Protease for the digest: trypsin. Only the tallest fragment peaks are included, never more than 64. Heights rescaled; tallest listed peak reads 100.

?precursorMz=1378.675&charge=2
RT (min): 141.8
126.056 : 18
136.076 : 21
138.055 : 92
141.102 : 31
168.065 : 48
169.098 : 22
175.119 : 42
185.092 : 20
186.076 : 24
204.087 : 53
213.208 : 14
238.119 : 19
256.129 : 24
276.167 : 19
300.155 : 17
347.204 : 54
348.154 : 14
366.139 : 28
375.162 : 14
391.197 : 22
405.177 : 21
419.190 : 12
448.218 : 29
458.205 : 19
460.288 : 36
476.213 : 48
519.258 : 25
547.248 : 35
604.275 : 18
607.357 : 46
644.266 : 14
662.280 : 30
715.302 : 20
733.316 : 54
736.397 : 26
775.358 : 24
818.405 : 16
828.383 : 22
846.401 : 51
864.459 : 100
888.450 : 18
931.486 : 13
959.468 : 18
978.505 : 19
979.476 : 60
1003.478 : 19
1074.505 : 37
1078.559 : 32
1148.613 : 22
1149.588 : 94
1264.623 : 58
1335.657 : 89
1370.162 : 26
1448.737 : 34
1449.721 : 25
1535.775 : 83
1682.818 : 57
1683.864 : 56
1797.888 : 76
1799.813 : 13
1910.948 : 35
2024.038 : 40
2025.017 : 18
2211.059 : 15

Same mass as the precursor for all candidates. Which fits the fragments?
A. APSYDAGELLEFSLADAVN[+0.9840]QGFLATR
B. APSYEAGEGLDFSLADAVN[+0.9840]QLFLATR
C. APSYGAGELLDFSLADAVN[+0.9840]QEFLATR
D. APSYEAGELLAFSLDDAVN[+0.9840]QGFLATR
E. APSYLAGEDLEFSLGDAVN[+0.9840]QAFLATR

C. b and y ions matched: 9 for A, 8 for B, 28 for C, 9 for D and 8 for E.

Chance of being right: 98%
Ion assignments: 864.459 [y7], 1149.588 [y10], 1335.657 [y12], 1535.775 [y14], 1797.888 [y16], 979.476 [y8], 1264.623 [y11], 1682.818 [y15], 347.204 [y3], 733.316 [b8], 846.401 [b9], 476.213 [b5], 607.357 [y5], 175.119 [y1], 2024.038 [y18], 1074.505 [b11], 460.288 [y4], 547.248 [b6], 1910.948 [y17], 1448.737 [y13], 1078.559 [y9], 141.102 [a2], 448.218 [a5], 736.397 [y6], 1370.162 [prec-NH3²⁺], 519.258 [a6], 256.129 [b3], 828.383 [b9-H2O], 169.098 [b2], 391.197 [a4], 136.076 [Imm-Y], 405.177 [QEF internal], 715.302 [b8-H2O], 185.092 [PS internal], 276.167 [y2], 458.205 [b5-H2O], 238.119 [b3-H2O], 604.275 [b7], 959.468 [b10], 300.155 [GEL internal], 818.405 [a9], 348.154 [PSY internal], 931.486 [a10], 419.190 [b4]